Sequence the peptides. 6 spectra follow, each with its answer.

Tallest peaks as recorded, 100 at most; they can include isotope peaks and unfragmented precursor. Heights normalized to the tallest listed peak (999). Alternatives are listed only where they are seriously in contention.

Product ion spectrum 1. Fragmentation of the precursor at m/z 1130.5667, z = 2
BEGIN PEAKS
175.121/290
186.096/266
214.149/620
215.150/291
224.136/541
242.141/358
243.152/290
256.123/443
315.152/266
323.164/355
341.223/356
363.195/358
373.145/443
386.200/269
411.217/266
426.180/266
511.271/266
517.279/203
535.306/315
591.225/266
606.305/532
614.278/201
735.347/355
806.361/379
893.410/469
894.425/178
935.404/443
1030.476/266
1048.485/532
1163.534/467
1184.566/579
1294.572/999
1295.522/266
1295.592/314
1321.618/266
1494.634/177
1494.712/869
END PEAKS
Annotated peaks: y1 (175.121), b2-18 (224.136), b3 (341.223), y5 (606.305), y6 (735.347), y10 (1163.534), y11 (1294.572), y13 (1494.712)
Assignment: QLVPASGLTVMDLEAEGTC(cam)LR, 0.90
Elemental formula: C95H162N26O33S2
Calculated monoisotopic mass: 2259.1239 Da

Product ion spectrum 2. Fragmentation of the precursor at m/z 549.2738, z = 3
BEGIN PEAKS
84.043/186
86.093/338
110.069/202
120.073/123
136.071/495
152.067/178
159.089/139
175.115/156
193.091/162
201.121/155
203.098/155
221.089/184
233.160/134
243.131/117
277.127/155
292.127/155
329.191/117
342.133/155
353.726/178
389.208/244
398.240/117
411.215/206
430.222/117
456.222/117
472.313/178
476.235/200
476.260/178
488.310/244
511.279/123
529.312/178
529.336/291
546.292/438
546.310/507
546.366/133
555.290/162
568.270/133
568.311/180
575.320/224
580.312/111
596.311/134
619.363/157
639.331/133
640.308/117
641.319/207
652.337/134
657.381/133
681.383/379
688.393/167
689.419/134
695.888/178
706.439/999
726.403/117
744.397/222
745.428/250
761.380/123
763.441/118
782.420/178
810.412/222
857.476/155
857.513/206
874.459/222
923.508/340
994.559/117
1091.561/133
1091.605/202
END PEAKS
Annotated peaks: imm. E-18 (84.043), imm. L/I (86.093), y1 (175.115), b2 (243.131), y3 (389.208), y4 (476.235), y5 (575.320), b6 (641.319), y6 (688.393), y8 (874.459)
Assignment: ELGINNMGELVSVDR, 0.90
Elemental formula: C68H116N20O25S
Calculated monoisotopic mass: 1644.8141 Da

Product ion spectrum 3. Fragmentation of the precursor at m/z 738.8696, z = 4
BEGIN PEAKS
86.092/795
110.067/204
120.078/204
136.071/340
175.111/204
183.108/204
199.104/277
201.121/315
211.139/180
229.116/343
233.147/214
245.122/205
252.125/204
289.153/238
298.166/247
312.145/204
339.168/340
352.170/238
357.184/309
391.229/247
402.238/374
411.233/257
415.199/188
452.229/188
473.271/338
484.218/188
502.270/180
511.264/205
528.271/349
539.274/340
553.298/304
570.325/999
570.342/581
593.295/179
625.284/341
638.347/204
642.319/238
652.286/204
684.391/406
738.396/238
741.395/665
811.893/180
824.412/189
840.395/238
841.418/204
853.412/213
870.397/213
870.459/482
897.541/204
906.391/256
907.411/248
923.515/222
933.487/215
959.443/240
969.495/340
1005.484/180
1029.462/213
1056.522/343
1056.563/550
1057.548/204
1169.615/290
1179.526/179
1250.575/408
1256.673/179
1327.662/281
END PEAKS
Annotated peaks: a2 (201.121), b2 (229.116), y3 (402.238), y4 (473.271), b4 (528.271), y5-17 (553.298), y5 (570.342), b5-17 (625.284), b5 (642.319), y6 (684.391), y7 (741.395), y8-17 (853.412), y8 (870.459), y9 (969.495), y10 (1056.563), y11 (1169.615), y12 (1256.673), y13 (1327.662)
Assignment: LDLWNLNNDTEVPTASISVEGNPALNR, 0.90
Elemental formula: C127H202N36O45
Calculated monoisotopic mass: 2951.4625 Da

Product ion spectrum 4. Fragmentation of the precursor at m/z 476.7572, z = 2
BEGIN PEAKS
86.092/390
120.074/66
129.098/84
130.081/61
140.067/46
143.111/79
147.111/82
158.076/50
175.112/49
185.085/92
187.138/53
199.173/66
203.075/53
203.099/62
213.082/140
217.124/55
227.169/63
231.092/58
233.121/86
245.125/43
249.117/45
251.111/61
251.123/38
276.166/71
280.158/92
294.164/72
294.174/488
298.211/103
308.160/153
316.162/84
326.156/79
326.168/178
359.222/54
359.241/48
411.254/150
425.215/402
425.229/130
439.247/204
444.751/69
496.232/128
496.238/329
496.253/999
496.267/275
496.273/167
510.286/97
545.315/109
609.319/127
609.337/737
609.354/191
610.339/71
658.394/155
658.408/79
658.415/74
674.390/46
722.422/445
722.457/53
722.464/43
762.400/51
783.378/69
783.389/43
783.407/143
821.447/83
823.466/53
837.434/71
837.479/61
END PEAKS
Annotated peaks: y1 (147.111), a2 (203.099), b2-18 (213.082), b2 (231.092), y2-18 (276.166), y2 (294.174), int(LLA) (298.211), b3-18 (326.168), y3 (425.215), b4-18 (439.247), y4 (496.253), b5-18 (510.286), y5 (609.337), y5 iso1 (610.339), y6 (722.422), y7 (823.466)
Assignment: ETLLAMFK, 0.99
Elemental formula: C44H73N9O12S
Calculated monoisotopic mass: 951.5099 Da

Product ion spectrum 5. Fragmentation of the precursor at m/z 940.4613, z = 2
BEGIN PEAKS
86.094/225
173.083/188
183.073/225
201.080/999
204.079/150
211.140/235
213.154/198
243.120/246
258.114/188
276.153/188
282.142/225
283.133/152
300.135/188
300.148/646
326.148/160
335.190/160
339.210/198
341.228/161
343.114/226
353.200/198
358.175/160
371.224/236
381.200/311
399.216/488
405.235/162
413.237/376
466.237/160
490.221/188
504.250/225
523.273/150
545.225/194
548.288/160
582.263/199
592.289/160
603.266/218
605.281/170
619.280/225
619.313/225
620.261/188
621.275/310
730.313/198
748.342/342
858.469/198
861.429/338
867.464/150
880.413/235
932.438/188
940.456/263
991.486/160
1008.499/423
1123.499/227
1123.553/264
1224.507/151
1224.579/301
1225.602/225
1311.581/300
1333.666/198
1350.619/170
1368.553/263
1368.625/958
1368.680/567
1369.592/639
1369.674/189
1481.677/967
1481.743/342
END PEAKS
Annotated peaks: imm. L/I (86.094), y2 (276.153), b3-18 (282.142), y3-18 (371.224), b4 (399.216), y6-18 (730.313), y6 (748.342), y7 (861.429), precursor^2 (940.456), y8 (1008.499), y9 (1123.499), y10 (1224.579), y11 (1311.581), y12-18 (1350.619), y12 (1368.625), y13 (1481.677)
Assignment: EAVVLGSTDFLEDDIEK, 0.99
Elemental formula: C82H130N18O32
Calculated monoisotopic mass: 1878.9099 Da

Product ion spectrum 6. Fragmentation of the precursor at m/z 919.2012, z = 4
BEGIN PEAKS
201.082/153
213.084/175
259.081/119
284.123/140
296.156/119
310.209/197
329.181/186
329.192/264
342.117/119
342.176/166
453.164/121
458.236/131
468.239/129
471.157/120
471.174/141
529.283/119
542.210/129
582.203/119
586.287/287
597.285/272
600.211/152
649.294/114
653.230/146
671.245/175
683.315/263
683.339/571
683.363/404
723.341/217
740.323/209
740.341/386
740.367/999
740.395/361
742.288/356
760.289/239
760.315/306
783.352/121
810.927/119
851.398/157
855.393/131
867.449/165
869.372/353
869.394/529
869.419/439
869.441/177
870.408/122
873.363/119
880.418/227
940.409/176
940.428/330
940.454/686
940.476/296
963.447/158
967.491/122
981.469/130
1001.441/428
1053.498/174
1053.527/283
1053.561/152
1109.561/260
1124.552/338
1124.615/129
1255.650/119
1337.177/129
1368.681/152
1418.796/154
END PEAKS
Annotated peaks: int(EGP) (284.123), y3 (329.192), y7^2 (342.176), y4 (458.236), b4-18 (471.174), y5 (529.283), y6 (586.287), int(PPTATE) (597.285), b5-18 (600.211), b6-18 (671.245), y7 (683.339), y8-17 (723.341), y8 (740.367), b7-18 (742.288), b7 (760.289), y9-18 (851.398), y9 (869.419), y10 (940.454), b10 (1001.441), y11 (1053.527), y12 (1124.552), y27^2 (1337.177), y14 (1368.681)
Assignment: EEETEAAIGAPPTATEGPETKPVLMALAEGPGAEGPR, 0.90
Elemental formula: C157H253N41O58S
Calculated monoisotopic mass: 3672.7829 Da

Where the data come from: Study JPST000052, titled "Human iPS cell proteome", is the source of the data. The sample comes from Homo sapiens. Proteome profiling of a human induced pluripotent stem cell line by one-shot nano LC-MS/MS using meter-scale monolithic silica capillary columns. The study assesses the depth and speed of single-run proteome analysis rather than comparing biological conditions. Sample details: strain: 201B7 (induced pluripotent stem cell line); material: cells. The proteins were cleaved with trypsin. Recorded on TripleTOF 5600.